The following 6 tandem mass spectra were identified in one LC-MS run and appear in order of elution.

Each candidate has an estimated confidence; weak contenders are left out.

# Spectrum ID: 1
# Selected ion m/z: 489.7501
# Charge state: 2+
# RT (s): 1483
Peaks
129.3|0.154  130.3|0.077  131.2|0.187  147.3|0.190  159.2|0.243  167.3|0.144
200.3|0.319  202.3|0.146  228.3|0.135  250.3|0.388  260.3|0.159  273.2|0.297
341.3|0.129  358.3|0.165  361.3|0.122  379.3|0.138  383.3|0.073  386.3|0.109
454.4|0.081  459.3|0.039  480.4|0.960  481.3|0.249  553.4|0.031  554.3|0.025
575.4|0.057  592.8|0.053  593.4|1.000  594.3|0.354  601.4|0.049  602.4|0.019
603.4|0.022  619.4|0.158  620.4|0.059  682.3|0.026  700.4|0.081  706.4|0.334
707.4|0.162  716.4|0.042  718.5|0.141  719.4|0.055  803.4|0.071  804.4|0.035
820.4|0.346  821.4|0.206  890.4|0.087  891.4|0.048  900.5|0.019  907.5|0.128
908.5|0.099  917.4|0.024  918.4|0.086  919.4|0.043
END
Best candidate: ASNIITECK
Certainty: 90%
Peak identities: 593.4 = y5, 480.4 = y4, 250.3 = y2, 594.3 = y5 isotope, 820.4 = y7, 706.4 = y6, 273.2 = b3, 481.3 = y4 isotope, 159.2 = b2, 821.4 = y7 isotope, 147.3 = y1, 131.2 = a2, 358.3 = a4, 707.4 = y6 isotope, 129.3 = y1-H2O, 379.3 = y3, 907.5 = y8, 361.3 = y3-H2O, 386.3 = b4, 454.4 = y8 2+, 803.4 = y7-NH3, 575.4 = y5-H2O, 804.4 = y7-NH3 isotope

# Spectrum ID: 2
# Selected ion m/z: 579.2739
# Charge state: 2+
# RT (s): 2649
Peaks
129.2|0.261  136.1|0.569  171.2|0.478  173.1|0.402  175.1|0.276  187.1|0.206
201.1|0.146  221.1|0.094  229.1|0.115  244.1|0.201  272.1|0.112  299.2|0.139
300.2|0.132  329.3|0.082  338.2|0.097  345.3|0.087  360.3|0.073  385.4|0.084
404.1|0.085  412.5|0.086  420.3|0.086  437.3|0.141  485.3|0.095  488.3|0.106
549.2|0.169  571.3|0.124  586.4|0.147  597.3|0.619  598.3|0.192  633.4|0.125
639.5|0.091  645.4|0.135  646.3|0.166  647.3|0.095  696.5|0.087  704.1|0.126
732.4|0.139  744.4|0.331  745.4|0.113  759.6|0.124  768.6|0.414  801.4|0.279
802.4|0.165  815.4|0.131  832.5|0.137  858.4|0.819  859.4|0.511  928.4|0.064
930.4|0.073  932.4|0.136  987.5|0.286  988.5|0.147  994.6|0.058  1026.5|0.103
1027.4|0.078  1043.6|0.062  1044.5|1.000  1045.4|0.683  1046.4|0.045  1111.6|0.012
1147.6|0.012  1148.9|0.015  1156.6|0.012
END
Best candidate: IGEGGFGCVYR
Certainty: 90%
Peak identities: 1044.5 = y10, 858.4 = y8, 1045.4 = y10 isotope, 597.3 = y5, 136.1 = Imm-Y, 859.4 = y8 isotope, 171.2 = b2, 744.4 = y6, 987.5 = y9, 801.4 = y7, 175.1 = y1, 598.3 = y5 isotope, 802.4 = y7 isotope, 988.5 = y9 isotope, 437.3 = y3, 299.2 = y5 2+, 300.2 = b3, 745.4 = y6 isotope, 272.1 = a3, 1026.5 = y10-H2O, 338.2 = y2, 420.3 = y3-NH3, 329.3 = a4

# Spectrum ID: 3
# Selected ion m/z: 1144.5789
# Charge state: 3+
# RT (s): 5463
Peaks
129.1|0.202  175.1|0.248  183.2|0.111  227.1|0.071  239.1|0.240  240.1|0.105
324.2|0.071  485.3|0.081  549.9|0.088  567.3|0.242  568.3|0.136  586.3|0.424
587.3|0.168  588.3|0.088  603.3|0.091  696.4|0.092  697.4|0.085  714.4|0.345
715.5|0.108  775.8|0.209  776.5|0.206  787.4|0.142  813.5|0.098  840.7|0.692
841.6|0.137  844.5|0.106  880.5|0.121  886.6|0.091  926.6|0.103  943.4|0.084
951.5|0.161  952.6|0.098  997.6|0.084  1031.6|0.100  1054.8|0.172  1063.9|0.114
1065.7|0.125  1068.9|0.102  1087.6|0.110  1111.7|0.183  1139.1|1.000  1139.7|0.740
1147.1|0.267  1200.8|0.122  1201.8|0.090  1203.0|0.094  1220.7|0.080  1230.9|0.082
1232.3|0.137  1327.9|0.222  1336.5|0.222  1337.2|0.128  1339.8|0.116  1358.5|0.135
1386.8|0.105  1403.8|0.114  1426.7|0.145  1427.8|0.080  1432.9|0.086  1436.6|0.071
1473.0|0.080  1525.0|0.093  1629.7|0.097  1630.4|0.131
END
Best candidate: NIRENEITGALLPCLDESRFENLGVSSLGER
Certainty: 90%
Peak identities: 840.7 = y15 2+, 175.1 = y1, 775.8 = y14 2+, 1054.8 = y19 2+, 787.4 = y8-NH3, 1031.6 = y10, 1629.7 = b30 2+, 1203.0 = y22 2+, 1525.0 = y28 2+ or b14, 549.9 = b10 2+, 485.3 = a4, 1436.6 = b26 2+

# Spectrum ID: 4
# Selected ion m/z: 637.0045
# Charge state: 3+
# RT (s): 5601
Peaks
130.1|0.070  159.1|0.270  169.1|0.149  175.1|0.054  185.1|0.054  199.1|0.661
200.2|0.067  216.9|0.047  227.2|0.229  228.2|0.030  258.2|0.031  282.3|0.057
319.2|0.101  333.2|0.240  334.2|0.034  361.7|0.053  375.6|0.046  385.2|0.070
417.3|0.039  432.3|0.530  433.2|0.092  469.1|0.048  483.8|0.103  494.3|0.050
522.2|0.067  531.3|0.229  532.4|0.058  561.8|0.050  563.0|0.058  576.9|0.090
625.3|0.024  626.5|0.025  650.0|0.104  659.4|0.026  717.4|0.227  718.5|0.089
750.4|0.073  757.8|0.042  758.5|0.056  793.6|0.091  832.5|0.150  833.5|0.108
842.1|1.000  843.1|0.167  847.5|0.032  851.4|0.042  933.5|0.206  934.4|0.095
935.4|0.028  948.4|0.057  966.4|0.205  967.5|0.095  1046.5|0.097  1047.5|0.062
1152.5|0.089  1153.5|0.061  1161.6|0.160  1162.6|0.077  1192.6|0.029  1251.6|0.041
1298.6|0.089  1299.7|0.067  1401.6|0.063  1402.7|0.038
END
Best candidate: ILPALCHDITDWVVGTR
Certainty: 90%
Peak identities: 842.1 = y15 2+, 199.1 = a2, 432.3 = y4, 159.1 = Imm-W, 333.2 = y3, 227.2 = b2, 531.3 = y5, 717.4 = y6, 933.5 = y8, 1161.6 = y10, 832.5 = y7, 650.0 = y11 2+, 1046.5 = y9, 934.4 = y8 isotope, 433.2 = y4 isotope, 793.6 = y14 2+, 1298.6 = y11, 718.5 = y6 isotope, 1162.6 = y10 isotope, 1299.7 = y11 isotope, 1401.6 = y12, 1047.5 = y9 isotope, 532.4 = y5 isotope, 175.1 = y1, 757.8 = y13 2+, 1402.7 = y12 isotope, 258.2 = y2-H2O, 1192.6 = b11

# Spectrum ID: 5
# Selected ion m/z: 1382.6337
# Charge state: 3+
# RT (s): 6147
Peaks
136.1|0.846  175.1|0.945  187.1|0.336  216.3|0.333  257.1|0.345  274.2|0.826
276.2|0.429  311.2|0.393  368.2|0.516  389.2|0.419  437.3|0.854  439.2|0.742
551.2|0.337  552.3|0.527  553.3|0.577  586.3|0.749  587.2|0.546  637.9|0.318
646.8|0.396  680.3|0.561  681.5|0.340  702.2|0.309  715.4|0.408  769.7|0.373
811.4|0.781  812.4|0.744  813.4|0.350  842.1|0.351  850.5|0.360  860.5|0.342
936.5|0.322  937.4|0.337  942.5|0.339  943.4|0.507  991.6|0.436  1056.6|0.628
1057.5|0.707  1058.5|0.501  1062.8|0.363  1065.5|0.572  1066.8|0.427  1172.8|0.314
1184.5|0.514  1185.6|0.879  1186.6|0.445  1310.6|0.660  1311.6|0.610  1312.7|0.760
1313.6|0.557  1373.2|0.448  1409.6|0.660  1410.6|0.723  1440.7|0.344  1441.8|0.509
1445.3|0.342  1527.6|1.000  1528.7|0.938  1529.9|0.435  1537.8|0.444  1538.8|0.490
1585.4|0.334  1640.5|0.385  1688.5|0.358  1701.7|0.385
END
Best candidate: SVFSERTEESSAVQYFQFYGYLSQQQNMMQDYVR
Certainty: 99%
Modified residues: none
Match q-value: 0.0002
Peak identities: 1527.6 = y12, 175.1 = y1, 1528.7 = y12 isotope, 437.3 = y3, 136.1 = Imm-Y, 274.2 = y2, 811.4 = y6, 1312.7 = y10, 1410.6 = b13 isotope, 1310.6 = b12, 1409.6 = b13, 1056.6 = y8, 1311.6 = b12 isotope, 1065.5 = b9, 680.3 = y5, 1313.6 = y10 isotope, 552.3 = y4, 1184.5 = y9, 1440.7 = y11, 942.5 = y7, 187.1 = b2, 936.5 = b8

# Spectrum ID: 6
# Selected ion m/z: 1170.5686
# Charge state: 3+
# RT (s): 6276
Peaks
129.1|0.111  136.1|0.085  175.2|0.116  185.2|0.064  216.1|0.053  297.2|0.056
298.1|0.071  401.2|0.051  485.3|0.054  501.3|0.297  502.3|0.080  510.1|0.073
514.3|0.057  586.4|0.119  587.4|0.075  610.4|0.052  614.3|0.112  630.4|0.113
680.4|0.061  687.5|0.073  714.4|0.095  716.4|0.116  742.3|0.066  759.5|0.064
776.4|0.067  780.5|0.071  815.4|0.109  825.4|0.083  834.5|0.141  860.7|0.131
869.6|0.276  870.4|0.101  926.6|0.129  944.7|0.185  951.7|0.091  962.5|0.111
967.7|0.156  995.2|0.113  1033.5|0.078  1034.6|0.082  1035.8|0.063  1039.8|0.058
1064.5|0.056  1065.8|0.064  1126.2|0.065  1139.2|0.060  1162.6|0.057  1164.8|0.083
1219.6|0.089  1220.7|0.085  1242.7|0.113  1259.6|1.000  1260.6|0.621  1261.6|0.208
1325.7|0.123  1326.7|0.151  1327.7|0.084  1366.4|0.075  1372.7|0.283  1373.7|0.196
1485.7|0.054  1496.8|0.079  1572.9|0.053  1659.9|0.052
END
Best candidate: ALQNSEHPTLQASACDALSSILPEAFSNLPNDR
Certainty: 90%
Peak identities: 1259.6 = y11, 1260.6 = y11 isotope, 501.3 = y4, 1372.7 = y12, 869.6 = b17 2+, 1373.7 = y12 isotope, 860.7 = b17-H2O 2+, 175.2 = y1, 630.4 = y11 2+, 614.3 = y5, 962.5 = y8, 815.4 = y7, 1219.6 = b11, 1220.7 = b11 isotope, 1164.8 = precursor-H2O 3+, 502.3 = y4 isotope, 1033.5 = y9, 780.5 = b7, 776.4 = b15 2+, 1126.2 = b22 2+, 185.2 = b2, 1162.6 = y10, 514.3 = b5, 1485.7 = y13, 1572.9 = y14, 610.4 = b11 2+, 1659.9 = y15

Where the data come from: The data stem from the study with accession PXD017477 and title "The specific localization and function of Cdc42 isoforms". Species of origin: Homo sapiens. Conditions of this sample: strain: HEK; material: cell lysate; extract: GFP-Trap immunoprecipitation, on-bead trypsin/LysC digest; time: 2 days after transfection. The sample was digested using trypsin. These are HCD spectra acquired on Orbitrap Fusion. Expect fragment mass errors of up to 0.5 m/z.